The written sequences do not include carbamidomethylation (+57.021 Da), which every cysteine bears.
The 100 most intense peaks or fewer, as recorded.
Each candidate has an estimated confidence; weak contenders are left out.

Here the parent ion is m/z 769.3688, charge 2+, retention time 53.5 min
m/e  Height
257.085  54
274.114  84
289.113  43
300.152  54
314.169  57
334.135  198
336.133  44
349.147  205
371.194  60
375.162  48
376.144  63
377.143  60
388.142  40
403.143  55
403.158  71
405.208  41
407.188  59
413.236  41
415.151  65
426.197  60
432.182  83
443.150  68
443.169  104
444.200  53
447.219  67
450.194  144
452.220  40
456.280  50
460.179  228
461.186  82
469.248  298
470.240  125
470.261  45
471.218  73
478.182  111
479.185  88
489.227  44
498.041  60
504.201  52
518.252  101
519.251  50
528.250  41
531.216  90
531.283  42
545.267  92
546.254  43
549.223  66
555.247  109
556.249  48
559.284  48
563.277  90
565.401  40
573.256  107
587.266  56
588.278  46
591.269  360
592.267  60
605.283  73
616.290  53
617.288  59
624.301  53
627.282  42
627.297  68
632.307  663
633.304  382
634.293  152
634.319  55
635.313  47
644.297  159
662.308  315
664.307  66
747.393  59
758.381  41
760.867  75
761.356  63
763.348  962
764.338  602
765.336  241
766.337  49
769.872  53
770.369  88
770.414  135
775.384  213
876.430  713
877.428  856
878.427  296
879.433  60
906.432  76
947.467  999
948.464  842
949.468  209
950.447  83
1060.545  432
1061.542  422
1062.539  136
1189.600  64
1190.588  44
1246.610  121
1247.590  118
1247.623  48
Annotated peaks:
469.248	y4
632.307	y5
763.348	y6
876.430	y7
947.467	y8
1060.545	y9
1189.600	y10
1246.610	y11
349.147	b4
478.182	b5
591.269	b6
662.308	b7
775.384	b8
906.432	b9
452.220	y4-NH3
274.114	b3-H2O
460.179	b5-H2O
573.256	b6-H2O
644.297	b7-H2O
450.194	a5
563.277	a6
747.393	a8
760.867	parent-NH3^2
300.152	int. GEL
314.169	int. ELA
334.135	int. FGE
447.219	int. FGEL
461.186	b5-H2O iso1
592.267	b6 iso1
948.464	y8 iso1
949.468	y8 iso2
1061.542	y9 iso1
1062.539	y9 iso2
1247.623	y11 iso1
Sequence: GSFGELALMYNT(-18.01)PR - very likely
Mods: dehydration on T12
Precursor error: -10.7 ppm
Bonds covered: 8 of 13
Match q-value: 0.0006
Precursor neutral mass: 1536.723 Da
Order taken from the database: G1-F3, N11-R14

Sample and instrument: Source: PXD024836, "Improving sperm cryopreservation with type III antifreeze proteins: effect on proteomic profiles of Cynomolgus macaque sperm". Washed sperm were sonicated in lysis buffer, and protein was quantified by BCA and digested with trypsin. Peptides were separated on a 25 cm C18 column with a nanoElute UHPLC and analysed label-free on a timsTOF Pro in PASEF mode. Sample conditions: organism: Macaca fascicularis; material: sperm. The digestion used trypsin. Spectra from timsTOF Pro.